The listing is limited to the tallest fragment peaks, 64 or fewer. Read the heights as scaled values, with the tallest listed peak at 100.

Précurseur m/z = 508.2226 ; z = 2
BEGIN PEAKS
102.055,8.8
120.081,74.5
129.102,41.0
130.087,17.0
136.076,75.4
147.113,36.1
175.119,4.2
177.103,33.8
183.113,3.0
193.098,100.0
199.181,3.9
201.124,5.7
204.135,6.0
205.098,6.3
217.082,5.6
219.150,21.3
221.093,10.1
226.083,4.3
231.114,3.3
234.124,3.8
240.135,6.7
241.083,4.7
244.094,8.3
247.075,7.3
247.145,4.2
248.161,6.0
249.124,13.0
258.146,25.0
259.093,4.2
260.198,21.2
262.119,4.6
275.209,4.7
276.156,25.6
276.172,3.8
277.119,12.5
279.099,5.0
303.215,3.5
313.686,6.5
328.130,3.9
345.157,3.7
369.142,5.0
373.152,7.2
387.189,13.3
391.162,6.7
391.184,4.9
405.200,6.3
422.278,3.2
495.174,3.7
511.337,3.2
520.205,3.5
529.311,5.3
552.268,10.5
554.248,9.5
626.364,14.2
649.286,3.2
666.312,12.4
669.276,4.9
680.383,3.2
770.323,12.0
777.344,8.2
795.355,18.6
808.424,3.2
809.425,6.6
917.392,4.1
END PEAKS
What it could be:
1. GYENFEEK (almost certain)
Elemental formula: C45H62N10O17; Share of listed intensity explained: 69%; Backbone bonds with an ion: 6 of 7; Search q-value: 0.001; Protein match: UDP-N-acetylglucosamine 1-carboxyvinyltransferase (murA, Q8RIQ1); Position in protein: 401-408; Organism: Fusobacterium nucleatum; Precursor neutral mass: 1014.431 Da
Marked peaks: imm E (102.055), imm F (120.081), y(1)-H2O (129.102), y(1)-NH3 (130.087), imm Y (136.076), y(1) (147.113), a(2) (193.098), b(2) (221.093), internal EN-H2O (226.083), internal NF-CO (234.124), internal EE-H2O (241.083), internal EN (244.094), internal FE-CO (249.124), y(2)-H2O (258.146), internal EE (259.093), internal NF (262.119), y(2) (276.156), internal FE (277.119), internal ENF-H2O (373.152), y(3)-H2O (387.189), internal ENF (391.162), y(3) (405.200), internal ENFE (520.205), y(4) (552.268), y(5)-NH3 (649.286), y(5) (666.312), y(6)-H2O (777.344), y(6) (795.355)
Likely interfering peptide: VFTDYDEK/2 at m/z 508.73, with b(2) (247.145), y(3) (391.184), y(4) (554.248), y(5) (669.276), y(6) (770.323), y(7) (917.392)

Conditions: Organism: Fusobacterium nucleatum subsp. nucleatum ATCC 23726. Conditions of this sample: strain: ATCC 23726; material: cells; genome: NZ_CP028109.1. Protein cleavage by trypsin. Spectra were recorded on Orbitrap Fusion using HCD fragmentation.